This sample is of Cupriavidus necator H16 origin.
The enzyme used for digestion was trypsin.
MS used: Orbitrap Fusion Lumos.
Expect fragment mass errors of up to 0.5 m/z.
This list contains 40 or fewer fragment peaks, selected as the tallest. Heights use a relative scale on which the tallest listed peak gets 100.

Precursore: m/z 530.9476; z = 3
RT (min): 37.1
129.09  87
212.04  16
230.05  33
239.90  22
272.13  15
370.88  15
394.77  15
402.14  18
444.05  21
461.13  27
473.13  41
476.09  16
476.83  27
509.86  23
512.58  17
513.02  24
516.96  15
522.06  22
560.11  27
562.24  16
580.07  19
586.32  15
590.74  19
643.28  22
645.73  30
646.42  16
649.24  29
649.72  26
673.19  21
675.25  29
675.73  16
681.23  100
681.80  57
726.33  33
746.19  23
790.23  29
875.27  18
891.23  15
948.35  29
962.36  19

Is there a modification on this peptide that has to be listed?
Yes. Present: oxidation on M8.

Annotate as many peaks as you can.
* 402.14 = y3+
* 473.13 = y4+
* 643.28 = y6+
* 790.23 = y7+
* 645.73 = y11++
* 681.23 = y12++
* 230.05 = b2+
* 673.19 = b6+
* 948.35 = b8+
* 560.11 = b10++
* 212.04 = b2-H2O+
* 586.32 = y5+ or b11-H2O++

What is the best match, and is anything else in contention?
TKADQEKM(+15.99)GIALNR [99%]

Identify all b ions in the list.
b2, b6, b8 and b10.

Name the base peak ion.
m/z 681.23 is assigned as y12++, that is, the last 12 residues (ADQEKMGIALNR), charge 2+.

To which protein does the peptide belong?
Elongation factor G (fusA, Q0K611), residues 424 to 437.